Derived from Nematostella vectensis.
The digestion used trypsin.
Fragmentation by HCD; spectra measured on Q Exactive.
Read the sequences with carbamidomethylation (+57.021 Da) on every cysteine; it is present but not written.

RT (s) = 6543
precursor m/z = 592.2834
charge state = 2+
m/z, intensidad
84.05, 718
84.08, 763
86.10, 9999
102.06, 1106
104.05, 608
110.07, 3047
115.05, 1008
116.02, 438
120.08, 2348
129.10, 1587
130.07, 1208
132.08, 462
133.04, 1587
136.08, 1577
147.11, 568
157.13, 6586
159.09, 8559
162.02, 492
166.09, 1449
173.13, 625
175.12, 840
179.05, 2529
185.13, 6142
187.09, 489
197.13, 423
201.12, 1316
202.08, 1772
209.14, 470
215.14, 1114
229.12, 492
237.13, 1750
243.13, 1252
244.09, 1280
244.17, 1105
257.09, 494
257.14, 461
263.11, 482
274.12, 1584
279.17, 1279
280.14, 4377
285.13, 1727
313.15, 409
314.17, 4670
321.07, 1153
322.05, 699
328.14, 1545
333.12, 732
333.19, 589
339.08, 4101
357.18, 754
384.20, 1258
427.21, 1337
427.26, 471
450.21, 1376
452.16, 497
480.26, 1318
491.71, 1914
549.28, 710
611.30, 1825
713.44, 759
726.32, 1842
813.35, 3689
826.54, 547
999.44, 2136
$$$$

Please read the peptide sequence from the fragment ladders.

A precursor at m/z 592.2834 with charge 2+ means a neutral mass of 1182.552 Da.

y-ion ladder, read starting at the C-terminus, from H2O plus a proton (19.018):
y1 175.12: +156.10 = R
y3 333.19: +158.07 = tentatively A + S, or G + T, order unknown
y4 480.26: +147.07 = F
y5 611.30: +131.04 = M
y6 726.32: +115.02 = D
y7 813.35: +87.03 = S
y8 999.44: +186.09 = W
MH+ - last y ion: 184.12 = tentatively A + L/I, order unknown

What the steps support is [gap 184.12]WSDMF[gap 158.07]R; they leave the rest open.

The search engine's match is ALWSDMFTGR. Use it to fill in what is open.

AL weighs 184.121, for the gap of 184.12.
TG weighs 158.069, for the gap of 158.07.
Calculated mass 1182.549 Da; observed 1182.552 Da.

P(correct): 99%
Labelled peaks:
mz,ion
86.10,Imm-L/I
104.05,Imm-M
120.08,Imm-F
157.13,a2
159.09,Imm-W
175.12,y1
185.13,b2
333.19,y3
480.26,y4
491.71,y8-NH3^2
611.30,y5
726.32,y6
813.35,y7
999.44,y8